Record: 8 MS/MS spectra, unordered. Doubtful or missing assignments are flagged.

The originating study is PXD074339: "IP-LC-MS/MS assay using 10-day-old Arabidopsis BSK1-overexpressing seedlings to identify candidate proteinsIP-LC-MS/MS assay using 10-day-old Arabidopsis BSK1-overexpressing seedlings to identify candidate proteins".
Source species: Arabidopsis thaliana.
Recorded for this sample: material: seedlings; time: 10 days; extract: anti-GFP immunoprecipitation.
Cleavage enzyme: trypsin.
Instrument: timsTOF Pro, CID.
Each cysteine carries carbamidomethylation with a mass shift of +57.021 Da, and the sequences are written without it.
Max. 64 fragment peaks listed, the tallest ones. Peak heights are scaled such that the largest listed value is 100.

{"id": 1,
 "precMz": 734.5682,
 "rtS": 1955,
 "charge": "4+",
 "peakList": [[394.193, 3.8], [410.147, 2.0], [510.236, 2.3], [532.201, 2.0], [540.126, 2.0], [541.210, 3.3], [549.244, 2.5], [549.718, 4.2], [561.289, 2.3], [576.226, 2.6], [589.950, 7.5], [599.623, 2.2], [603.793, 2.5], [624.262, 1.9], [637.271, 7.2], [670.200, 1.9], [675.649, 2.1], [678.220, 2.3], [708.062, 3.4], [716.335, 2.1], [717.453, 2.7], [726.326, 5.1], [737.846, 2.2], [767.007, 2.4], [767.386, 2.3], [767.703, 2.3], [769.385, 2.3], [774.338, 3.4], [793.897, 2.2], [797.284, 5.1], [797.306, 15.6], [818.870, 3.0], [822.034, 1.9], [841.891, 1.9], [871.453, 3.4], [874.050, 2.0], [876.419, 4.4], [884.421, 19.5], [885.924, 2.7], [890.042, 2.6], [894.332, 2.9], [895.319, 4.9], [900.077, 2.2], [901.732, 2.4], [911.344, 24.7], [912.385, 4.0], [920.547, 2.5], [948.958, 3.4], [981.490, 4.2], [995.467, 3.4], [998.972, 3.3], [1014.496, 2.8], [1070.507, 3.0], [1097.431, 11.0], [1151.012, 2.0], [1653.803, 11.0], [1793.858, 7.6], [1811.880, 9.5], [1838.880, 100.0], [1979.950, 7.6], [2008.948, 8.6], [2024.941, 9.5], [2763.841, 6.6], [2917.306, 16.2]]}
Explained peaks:
- 637.271: y5+
- 797.284: y6+ +C
- 911.344: y7+ +N
- 1097.431: y8+ +W
- 774.338: y19+++
- 716.335: b6+
- 981.490: b8+ +KH
- 1653.803: b14+
- 884.421: b15++ +N
- 589.950: b15+++
- 1838.880: b16+ +A
- 2024.941: b17+ +W
- 675.649: b17+++
- 767.007: b19+++ +NC
- 894.332: y7-NH3+
- 576.226: y9-NH3++
- 603.793: b10-NH3++
- 818.870: b14-NH3++
- 532.201: internal AWNC
Leading candidate: CLGHFTKHEILSDDNAWNCENCSK
Reliability: 90%
Backbone bonds with an ion: 9 of 23

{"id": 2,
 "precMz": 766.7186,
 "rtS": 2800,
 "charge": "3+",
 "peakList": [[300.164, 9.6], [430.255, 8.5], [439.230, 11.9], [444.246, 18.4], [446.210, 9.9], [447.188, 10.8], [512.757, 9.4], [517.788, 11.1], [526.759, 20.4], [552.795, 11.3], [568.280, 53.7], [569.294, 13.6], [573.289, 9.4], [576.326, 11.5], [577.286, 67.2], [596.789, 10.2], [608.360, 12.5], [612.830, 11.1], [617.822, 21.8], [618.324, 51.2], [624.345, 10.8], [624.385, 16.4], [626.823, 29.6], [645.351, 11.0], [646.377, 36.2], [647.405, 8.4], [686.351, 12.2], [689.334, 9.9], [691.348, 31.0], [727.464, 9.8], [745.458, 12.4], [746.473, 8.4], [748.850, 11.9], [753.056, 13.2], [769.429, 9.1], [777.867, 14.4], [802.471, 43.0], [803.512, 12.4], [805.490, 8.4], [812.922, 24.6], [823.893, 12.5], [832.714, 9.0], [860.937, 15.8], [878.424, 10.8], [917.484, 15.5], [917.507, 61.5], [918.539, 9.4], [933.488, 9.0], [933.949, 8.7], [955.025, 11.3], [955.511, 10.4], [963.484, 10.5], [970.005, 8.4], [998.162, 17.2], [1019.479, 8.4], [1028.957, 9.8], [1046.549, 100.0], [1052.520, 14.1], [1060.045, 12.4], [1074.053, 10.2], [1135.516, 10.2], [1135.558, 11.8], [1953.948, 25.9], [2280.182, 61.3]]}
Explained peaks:
- 646.377: y6+
- 745.458: y7+ +V
- 802.471: y8+ +G
- 917.484: y9+ +D
- 1046.549: y10+ +E
- 1052.520: b10+
- 526.759: b10++
- 577.286: b11++ +T
- 626.823: b12++ +V
- 691.348: b13++ +E
- 748.850: b14++ +D
- 1953.948: b19+
- 1135.558: b11-H2O+
- 568.280: b11-H2O++
- 617.822: b12-H2O++
Leading candidate: YGGLSKDSPFTVEDGVTEAVVK
Reliability: 90%
Backbone bonds with an ion: 8 of 21

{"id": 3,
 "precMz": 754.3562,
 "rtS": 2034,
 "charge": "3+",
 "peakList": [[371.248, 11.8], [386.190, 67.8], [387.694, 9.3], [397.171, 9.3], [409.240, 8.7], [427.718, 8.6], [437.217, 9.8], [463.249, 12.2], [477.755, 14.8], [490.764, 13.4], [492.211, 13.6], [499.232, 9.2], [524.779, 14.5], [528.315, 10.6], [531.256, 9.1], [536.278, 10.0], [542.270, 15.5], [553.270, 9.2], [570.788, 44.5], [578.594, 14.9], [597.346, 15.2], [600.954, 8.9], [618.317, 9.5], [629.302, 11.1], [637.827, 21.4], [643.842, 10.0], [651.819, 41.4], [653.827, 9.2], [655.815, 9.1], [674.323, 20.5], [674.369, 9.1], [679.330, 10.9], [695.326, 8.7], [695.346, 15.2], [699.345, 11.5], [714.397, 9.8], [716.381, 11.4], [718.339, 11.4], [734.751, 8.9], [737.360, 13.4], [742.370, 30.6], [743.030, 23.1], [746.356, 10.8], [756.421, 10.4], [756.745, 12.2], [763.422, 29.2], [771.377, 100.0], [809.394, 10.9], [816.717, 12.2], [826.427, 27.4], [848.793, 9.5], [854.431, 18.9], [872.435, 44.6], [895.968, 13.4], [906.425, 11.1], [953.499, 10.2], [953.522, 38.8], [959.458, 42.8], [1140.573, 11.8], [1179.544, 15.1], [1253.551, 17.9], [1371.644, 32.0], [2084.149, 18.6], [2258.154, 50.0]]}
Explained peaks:
- 674.323: y6+
- 771.377: y7+ +P
- 386.190: y7++
- 959.458: y9+ +ST
- 1179.544: y11+ +GY
- 371.248: b3+ +TLR
- 597.346: b5+ +PE
- 854.431: b7+ +PC
- 427.718: b7++
- 953.499: b8+ +V
- 651.819: b11++ +EGY
- 542.270: y4-H2O+
- 1371.644: b12-H2O+
Leading candidate: TLRPEPCVEGYSTPGGYSYK
Reliability: 90%
Backbone bonds with an ion: 8 of 19

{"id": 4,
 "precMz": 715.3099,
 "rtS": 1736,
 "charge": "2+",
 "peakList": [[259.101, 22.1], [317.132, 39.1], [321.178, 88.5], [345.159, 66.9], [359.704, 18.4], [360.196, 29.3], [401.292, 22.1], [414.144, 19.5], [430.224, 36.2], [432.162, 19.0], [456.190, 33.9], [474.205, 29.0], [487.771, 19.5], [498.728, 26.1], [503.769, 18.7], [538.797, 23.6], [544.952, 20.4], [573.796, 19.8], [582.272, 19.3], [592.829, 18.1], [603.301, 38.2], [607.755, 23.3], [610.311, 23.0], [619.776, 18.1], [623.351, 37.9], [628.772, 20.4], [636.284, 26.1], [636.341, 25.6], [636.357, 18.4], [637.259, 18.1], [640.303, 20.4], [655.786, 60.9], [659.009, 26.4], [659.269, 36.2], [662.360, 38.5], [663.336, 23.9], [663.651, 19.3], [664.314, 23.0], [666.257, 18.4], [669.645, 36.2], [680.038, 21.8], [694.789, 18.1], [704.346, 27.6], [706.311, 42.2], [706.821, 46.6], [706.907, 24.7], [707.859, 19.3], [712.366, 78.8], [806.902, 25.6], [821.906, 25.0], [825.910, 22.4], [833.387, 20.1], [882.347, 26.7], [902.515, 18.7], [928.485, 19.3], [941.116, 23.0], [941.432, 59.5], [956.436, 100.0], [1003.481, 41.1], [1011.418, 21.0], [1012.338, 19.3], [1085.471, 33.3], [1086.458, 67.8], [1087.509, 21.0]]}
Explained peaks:
- 321.178: y3+ +SSK
- 712.366: y6+ +YEV
- 956.436: y8+ +DE
- 1085.471: y9+ +E
- 636.284: y10++ +W
- 345.159: b3+ +TGW
- 474.205: b4+ +E
- 655.786: y11-H2O++
- 456.190: b4-H2O+
- 706.311: precursor-H2O++
Leading candidate: TGWEDEYEVSSK
Reliability: 90%
Backbone bonds with an ion: 5 of 11

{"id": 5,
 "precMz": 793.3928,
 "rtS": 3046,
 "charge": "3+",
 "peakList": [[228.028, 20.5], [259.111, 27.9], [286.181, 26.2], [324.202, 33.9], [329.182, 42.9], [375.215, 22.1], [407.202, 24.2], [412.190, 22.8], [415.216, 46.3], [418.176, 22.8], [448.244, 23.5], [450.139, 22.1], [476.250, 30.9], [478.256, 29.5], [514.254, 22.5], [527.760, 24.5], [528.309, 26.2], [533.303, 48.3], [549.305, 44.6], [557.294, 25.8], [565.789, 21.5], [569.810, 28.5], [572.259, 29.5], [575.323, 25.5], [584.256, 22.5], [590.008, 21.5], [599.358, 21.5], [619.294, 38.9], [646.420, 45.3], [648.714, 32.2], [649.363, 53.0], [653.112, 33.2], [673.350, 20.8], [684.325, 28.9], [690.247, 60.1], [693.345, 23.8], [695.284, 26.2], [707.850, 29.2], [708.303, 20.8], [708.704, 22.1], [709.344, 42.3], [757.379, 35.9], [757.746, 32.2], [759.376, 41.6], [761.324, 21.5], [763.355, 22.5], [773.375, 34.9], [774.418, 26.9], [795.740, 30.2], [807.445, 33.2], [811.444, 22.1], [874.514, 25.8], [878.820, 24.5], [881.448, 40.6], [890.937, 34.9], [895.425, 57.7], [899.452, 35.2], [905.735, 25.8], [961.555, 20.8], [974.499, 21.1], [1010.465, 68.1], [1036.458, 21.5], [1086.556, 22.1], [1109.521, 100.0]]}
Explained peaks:
- 533.303: y5+
- 874.514: y8+ +DII
- 961.555: y9+ +S
- 286.181: b3+ +TAL
- 415.216: b4+ +E
- 528.309: b5+ +L
- 759.376: b7+ +AC
Leading candidate: TALELACPNTVSCSDIISVATR
Reliability: 90%
Backbone bonds with an ion: 7 of 21

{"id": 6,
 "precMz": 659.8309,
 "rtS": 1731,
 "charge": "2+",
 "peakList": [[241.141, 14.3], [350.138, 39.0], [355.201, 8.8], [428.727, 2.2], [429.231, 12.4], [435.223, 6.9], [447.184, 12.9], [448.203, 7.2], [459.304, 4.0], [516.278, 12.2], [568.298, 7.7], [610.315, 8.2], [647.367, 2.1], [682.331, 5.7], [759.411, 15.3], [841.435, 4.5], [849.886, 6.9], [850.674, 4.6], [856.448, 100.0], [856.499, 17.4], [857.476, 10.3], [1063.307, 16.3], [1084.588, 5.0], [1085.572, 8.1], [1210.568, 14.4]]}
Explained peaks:
- 516.278: y4+
- 856.448: y8+
- 428.727: y8++
- 350.138: b3+ +YAD
Leading candidate: YADIPATAGHFR
Reliability: 90%
Backbone bonds with an ion: 3 of 11

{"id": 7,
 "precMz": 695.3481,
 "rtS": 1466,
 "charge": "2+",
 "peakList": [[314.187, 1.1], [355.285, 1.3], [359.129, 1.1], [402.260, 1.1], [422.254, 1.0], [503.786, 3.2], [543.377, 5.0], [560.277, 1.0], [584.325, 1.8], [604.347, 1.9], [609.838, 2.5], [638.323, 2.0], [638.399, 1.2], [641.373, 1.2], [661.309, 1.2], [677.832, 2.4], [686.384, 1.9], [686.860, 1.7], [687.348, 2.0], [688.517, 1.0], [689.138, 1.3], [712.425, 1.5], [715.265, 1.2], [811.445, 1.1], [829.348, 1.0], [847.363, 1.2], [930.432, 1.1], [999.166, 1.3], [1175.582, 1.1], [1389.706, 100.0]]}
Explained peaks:
- 543.377: y4+
- 638.323: y11++
- 641.373: y5-NH3+
- 715.265: b8-NH3+
Leading candidate: GGGPDYNADVLRR
Reliability: 60%

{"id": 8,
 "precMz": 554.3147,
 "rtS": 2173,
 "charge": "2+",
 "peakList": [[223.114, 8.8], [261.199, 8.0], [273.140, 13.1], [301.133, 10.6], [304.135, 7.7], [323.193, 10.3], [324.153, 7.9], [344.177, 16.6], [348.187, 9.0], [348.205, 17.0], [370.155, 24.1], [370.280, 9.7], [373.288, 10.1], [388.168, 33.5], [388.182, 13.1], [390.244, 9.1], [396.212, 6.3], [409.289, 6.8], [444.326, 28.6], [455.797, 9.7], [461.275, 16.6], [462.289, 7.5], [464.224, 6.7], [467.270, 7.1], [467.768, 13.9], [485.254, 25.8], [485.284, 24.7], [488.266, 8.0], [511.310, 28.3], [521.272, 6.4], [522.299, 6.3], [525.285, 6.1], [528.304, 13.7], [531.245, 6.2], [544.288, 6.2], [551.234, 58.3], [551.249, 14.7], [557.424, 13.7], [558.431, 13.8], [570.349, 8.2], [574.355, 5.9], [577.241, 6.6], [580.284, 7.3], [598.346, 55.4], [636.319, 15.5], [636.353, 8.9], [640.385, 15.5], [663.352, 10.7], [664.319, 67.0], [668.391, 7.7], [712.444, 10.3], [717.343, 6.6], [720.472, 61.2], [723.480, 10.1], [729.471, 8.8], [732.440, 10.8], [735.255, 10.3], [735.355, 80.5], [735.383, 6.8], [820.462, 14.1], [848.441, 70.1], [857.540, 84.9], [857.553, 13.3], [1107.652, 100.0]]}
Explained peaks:
- 373.288: y3+ +LLK
- 444.326: y4+ +A
- 720.472: y6+ +YI
- 857.540: y7+ +H
- 388.168: b3+ +SYH
- 551.234: b4+ +Y
- 664.319: b5+ +I
- 735.355: b6+ +A
- 848.441: b7+ +L
- 370.155: b3-H2O+
- 717.343: b6-H2O+
- 223.114: a2+
- 273.140: internal YH-CO
- 301.133: internal YH
Leading candidate: SYHYIALLK
Reliability: 99%
Backbone bonds with an ion: 6 of 8